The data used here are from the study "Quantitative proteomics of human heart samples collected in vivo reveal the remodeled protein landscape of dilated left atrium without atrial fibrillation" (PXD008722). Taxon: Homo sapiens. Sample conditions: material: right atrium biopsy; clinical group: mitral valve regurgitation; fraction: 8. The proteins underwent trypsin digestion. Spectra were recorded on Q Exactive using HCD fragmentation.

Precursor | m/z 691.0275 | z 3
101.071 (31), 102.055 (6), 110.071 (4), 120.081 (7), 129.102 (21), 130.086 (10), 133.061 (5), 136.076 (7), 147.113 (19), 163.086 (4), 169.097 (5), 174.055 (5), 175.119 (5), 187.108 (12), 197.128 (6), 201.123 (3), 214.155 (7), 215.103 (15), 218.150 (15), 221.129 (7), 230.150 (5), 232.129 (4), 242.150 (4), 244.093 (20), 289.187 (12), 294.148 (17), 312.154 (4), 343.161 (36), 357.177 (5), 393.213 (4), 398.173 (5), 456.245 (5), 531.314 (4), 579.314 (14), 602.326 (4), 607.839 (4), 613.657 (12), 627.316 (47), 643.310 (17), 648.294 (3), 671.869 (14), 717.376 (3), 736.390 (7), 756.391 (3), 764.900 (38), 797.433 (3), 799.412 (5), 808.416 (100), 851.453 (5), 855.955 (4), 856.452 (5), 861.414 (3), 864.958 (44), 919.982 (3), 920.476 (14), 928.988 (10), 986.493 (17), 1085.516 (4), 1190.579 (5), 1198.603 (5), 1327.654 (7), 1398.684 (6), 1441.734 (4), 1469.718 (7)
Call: VDQLSGEQEVLRGELEAAK (99%)
Elemental formula: C87H147N25O33; Theoretical neutral mass: 2070.0593 Da; Explained intensity: 69%; Bond coverage: 15 of 18; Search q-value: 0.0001; Source protein: C-Jun-amino-terminal kinase-interacting protein 3 (MAPK8IP3, Q9UPT6); Protein positions: 448-466; Organism: Homo sapiens; Order not shown by the fragments: E9-V10, G13-E14, L15-E16
Annotation: Imm-Q at 101.071, Imm-E at 102.055, y1-H2O at 129.102, y1-NH3 at 130.086, y1 at 147.113, a2 at 187.108, y2-NH3 at 201.123, internal QL-CO at 214.155, b2 at 215.103, y2 at 218.150, internal QL at 242.150, internal DQ at 244.093, y3 at 289.187, b3 at 343.161, internal DQL at 357.177, b4 at 456.245, y5 at 531.314, y11++ at 607.839, y12++ at 671.869, y7 at 717.376, y13++ at 736.390, y14-NH3++ at 756.391, y14++ at 764.900, y15-H2O++ at 799.412, y15++ at 808.416, y16-H2O++ at 855.955, y8-NH3 at 856.452, y16++ at 864.958, y17-H2O++ at 919.982, y17-NH3++ at 920.476, y17++ at 928.988, y18++ at 986.493, b10 at 1085.516, b11 at 1198.603